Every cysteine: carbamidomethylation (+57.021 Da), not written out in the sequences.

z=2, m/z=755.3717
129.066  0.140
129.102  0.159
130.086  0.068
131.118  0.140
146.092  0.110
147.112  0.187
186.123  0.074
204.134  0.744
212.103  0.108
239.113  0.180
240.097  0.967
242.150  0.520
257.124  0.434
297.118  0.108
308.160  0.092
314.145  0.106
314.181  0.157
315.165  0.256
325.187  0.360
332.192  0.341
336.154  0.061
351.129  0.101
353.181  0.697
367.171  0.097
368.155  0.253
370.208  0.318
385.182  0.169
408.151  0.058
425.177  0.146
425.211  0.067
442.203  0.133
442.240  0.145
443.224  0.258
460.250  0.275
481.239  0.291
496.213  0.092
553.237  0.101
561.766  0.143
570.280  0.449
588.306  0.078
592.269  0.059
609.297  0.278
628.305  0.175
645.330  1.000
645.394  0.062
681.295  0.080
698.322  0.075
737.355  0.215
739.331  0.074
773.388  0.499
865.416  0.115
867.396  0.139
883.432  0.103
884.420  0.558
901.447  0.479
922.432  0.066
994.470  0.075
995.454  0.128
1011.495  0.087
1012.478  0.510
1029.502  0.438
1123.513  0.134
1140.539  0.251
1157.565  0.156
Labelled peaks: 147.112 = y1 +K, 204.134 = y2 +G, 332.192 = y3 +Q, 460.250 = y4 +Q, 588.306 = y5 +Q, 645.330 = y6 +G, 773.388 = y7 +Q, 901.447 = y8 +Q, 1029.502 = y9 +Q, 1157.565 = y10 +Q, 240.097 = b2 +[-17.0265]-QQ, 353.181 = b3 +I, 481.239 = b4 +Q, 609.297 = b5 +Q, 737.355 = b6 +Q, 865.416 = b7 +Q, 922.432 = b8 +G, 129.102 = y1-18, 130.086 = y1-17, 186.123 = y2-18, 314.181 = y3-18, 315.165 = y3-17, 442.240 = y4-18, 443.224 = y4-17, 628.305 = y6-17, 884.420 = y8-17, 1012.478 = y9-17, 1140.539 = y10-17, 336.154 = b3-17, 592.269 = b5-17, 212.103 = a2, 325.187 = a3, 242.150 = int QI, 257.124 = int QQ, 314.145 = int QQG, 370.208 = int QIQ, 385.182 = int QQQ, 442.203 = int QQQG
Peptide: [-17.0265]-QQIQQQQGQQQGK (confident)
PTMs: cyclisation to pyroglutamate on the N-terminus | Molecular formula: C61H100N22O23 | Calculated monoisotopic mass: 1508.7332 Da | Share of listed intensity explained: 78% | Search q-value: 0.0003 | Taxon: Brassica napus | Neutral mass: 1508.729 Da

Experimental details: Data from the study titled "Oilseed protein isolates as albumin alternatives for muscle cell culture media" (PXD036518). The study tests bulk oilseed protein isolates from rapeseed, cottonseed and soybean as cheap replacements for recombinant albumin in serum-free media for bovine muscle stem cells. The isolates were characterized by shotgun proteomics to relate their protein composition to their function in culture. The sample: organism: Brassica napus; material: rapeseed protein isolate; extract: alkaline extraction, acid precipitation, soluble at pH 7.2, ultrafiltration 3 kDa. The peptides come from proteins digested with trypsin. Note that the data were acquired on Orbitrap Exploris 480 with HCD fragmentation.